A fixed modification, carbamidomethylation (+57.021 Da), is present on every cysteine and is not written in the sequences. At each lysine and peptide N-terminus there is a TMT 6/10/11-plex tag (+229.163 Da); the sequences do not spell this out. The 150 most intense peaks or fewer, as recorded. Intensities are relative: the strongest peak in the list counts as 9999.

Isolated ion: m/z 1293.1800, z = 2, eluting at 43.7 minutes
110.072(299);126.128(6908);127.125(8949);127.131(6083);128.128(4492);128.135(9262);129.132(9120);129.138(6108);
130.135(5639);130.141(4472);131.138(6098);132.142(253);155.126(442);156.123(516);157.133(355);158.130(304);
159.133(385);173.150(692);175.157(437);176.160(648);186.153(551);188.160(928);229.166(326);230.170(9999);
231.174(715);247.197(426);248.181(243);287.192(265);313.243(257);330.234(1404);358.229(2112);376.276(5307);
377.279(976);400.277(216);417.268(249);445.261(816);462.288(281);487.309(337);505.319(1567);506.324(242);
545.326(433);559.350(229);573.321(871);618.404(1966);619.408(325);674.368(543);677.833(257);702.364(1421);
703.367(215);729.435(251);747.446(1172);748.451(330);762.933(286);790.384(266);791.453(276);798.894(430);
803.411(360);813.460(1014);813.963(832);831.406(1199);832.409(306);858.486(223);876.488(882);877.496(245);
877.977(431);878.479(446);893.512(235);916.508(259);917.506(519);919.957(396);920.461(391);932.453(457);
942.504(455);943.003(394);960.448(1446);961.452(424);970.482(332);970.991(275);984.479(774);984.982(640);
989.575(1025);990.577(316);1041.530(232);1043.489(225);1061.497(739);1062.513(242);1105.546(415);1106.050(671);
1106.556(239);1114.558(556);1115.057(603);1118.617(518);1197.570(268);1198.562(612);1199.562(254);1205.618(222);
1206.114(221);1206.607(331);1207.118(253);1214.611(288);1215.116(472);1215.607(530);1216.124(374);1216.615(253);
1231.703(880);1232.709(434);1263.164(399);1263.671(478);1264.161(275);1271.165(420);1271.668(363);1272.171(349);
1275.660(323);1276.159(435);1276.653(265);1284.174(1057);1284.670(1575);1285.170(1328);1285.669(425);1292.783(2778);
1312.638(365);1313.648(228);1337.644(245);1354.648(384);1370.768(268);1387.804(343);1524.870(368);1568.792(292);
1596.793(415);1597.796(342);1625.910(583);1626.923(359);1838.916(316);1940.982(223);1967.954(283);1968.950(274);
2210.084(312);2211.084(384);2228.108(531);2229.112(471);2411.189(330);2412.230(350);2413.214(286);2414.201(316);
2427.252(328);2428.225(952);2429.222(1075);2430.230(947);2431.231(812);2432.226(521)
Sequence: QSQEEETHRLEIEELEK (near certain)
Modifications: only the fixed ones | Formula: C104[13C]8H183N27[15N]2O40 | Error: +2.6 ppm | Matched intensity: 83% | From protein: Titin (Ttn, A2ASS6) | Position in protein: 9503-9519 | Order not shown by the fragments: none
Annotation: 110.072 imm(H), 126.128 reporter ion, 127.125 reporter ion, 127.131 reporter ion, 128.128 reporter ion, 128.135 reporter ion, 129.132 reporter ion, 129.138 reporter ion, 130.135 reporter ion, 130.141 reporter ion, 131.138 reporter ion, 132.142 reporter ion iso1, 230.170 tag ion, 231.174 tag ion iso1, 330.234 a1, 358.229 b1, 376.276 y1, 377.279 y1 iso1, 417.268 a2, 445.261 b2, 487.309 y2-H2O, 505.319 y2, 506.324 y2 iso1, 545.326 a3, 573.321 b3, 618.404 y3, 619.408 y3 iso1, 674.368 a4, 677.833 b9^2, 702.364 b4, 703.367 b4 iso1, 729.435 y4-H2O, 747.446 y4, 748.451 y4 iso1, 762.933 y10^2, 790.384 b11-NH3^2, 798.894 b11^2, 803.411 a5, 813.460 y11^2, 813.963 y11^2 iso1, 831.406 b5, 832.409 b5 iso1, 858.486 y5-H2O, 876.488 y5, 877.496 y5 iso1, 877.977 y12^2, 878.479 y12^2 iso1, 919.957 b13^2, 920.461 b13^2 iso1, 932.453 a6, 942.504 y13^2, 943.003 y13^2 iso1, 960.448 b6, 961.452 b6 iso1, 984.479 b14^2, 984.982 b14^2 iso1, 989.575 y6, 990.577 y6 iso1, 1043.489 b7-H2O, 1061.497 b7, 1105.546 b16^2, 1106.050 y16-NH3^2, 1106.556 y16-NH3^2 iso1, 1114.558 y16^2, 1115.057 y16^2 iso1, 1118.617 y7, 1198.562 b8, 1199.562 b8 iso1, 1231.703 y8, 1232.709 y8 iso1, 1284.174 p-H2O^2, 1284.670 p-H2O^2 iso1, 1285.170 p-H2O^2 iso2, 1285.669 p-H2O^2 iso3, 1337.644 b9-NH3, 1354.648 b9, 1370.768 y9-NH3, 1387.804 y9, 1524.870 y10, 1568.792 a11, 1596.793 b11, 1597.796 b11 iso1, 1625.910 y11, 1626.923 y11 iso1, 1838.916 b13, 1967.954 b14, 1968.950 b14 iso1, 2210.084 b16, 2211.084 b16 iso1, 2228.108 y16, 2229.112 y16 iso1

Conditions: Sample from Mus musculus. Experimental condition: material: skeletal muscle. Digestion protease: trypsin. Instrument for these spectra: Q Exactive HF.